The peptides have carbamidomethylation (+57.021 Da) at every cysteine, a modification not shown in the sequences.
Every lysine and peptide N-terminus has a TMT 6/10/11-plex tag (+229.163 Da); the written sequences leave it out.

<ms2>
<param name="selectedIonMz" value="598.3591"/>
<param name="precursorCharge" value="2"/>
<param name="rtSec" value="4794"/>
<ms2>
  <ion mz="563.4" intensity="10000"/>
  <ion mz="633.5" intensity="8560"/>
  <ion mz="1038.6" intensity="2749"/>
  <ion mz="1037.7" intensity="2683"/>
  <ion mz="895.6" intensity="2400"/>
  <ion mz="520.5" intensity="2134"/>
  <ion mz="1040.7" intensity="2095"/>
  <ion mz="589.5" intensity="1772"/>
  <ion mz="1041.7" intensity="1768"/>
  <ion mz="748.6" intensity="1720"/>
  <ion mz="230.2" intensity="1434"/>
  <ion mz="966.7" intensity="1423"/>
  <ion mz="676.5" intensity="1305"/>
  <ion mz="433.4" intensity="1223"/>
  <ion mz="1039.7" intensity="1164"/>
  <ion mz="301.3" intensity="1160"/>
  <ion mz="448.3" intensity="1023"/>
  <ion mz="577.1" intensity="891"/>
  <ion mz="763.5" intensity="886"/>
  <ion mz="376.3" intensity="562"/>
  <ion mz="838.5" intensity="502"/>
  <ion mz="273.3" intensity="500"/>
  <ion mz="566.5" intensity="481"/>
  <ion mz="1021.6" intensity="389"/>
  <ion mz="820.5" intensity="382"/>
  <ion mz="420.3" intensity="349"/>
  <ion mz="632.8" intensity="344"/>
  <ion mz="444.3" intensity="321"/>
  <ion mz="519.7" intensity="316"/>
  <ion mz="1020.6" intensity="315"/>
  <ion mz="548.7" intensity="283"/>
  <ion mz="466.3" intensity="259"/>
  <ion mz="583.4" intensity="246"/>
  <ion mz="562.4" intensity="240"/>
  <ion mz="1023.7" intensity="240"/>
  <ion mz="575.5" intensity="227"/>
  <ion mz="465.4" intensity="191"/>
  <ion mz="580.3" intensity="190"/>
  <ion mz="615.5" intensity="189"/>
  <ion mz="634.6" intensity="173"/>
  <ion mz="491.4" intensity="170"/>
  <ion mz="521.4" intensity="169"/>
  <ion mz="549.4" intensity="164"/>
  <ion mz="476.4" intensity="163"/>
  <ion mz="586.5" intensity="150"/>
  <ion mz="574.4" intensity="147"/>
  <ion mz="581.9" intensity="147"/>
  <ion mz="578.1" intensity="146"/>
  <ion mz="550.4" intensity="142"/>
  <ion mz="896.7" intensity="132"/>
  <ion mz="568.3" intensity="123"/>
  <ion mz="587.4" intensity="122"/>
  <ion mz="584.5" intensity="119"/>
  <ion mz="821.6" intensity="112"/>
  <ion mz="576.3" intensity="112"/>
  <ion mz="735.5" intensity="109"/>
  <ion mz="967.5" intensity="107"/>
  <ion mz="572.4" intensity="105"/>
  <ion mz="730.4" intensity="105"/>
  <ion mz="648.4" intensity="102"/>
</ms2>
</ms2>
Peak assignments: y1 376.3, y2 433.4, y3 520.5, y4 633.5, y5 748.6, y6 895.6, b1 301.3, b2 448.3, b3 563.4, b4 676.5, b5 763.5, b6 820.5, a1 273.3, a2 420.3, parent-H2O++ 589.5, y3 M+1 521.4, y4 M+1 634.6, b6 M+1 821.6, y6 M+1 896.7
Proposed sequence: AFDLSGK, probability 0.99
Modified residues: only the fixed ones
Molecular formula: C49[13C]8H92N10[15N]2O15
Calculated mass: 1194.7014 Da
Error: +1.9 ppm
Bonds covered: 6 of 6
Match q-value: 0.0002
Source protein: TBC1 domain family member 25 (TBC1D25, Q3MII6)
Position in protein: 73-79
Species: Homo sapiens
Precursor neutral mass: 1194.704 Da

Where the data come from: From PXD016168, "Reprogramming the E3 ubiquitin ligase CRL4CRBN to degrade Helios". Origin (species): Homo sapiens. Sample conditions: run type: fraction series; strain: Jurkat; material: cells; health: T-cell acute lymphoblastic leukemia cell line; time: 4 hours; tmt channels: vehicle (DMSO) x3, ALV1 1 µM, ALV2 1 µM; fraction: 21. Cleavage enzyme: trypsin. Run on Orbitrap Fusion Lumos, fragmented with CID. The fragment scans are low resolution (about ±0.5 m/z).